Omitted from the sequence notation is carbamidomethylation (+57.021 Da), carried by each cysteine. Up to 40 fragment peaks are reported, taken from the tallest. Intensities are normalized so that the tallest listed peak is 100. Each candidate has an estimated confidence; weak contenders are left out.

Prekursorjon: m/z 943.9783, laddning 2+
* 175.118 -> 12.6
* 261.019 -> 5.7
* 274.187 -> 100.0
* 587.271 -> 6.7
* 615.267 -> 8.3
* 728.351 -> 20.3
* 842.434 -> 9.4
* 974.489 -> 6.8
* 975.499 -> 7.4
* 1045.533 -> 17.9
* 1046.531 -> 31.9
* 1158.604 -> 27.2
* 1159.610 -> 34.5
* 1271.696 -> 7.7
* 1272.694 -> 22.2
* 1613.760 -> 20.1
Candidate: WGSFHLLAEQAEKDVR isolated at M+1, 90%
Modified residues: none; Formula: C85H128N24O25; Theoretical neutral mass: 1884.9482 Da; Precursor neutral mass: 1885.942 Da (M+1 peak); Stretches of unproven order: W1-H5, E9-D14
Peaks accounted for: 175.12 y1, 274.19 y2, 587.27 a5, 615.27 b5, 728.35 b6, 974.49 y8, 975.50 y8 13C, 1045.53 y9, 1046.53 y9 13C, 1158.60 y10, 1159.61 y10 13C, 1271.70 y11, 1272.69 y11 13C

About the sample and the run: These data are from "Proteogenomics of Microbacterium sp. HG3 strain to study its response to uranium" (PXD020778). Species: Microbacterium sp. Recorded for this sample: strain: HG3. The digest was prepared with trypsin. Instrument: Q Exactive HF.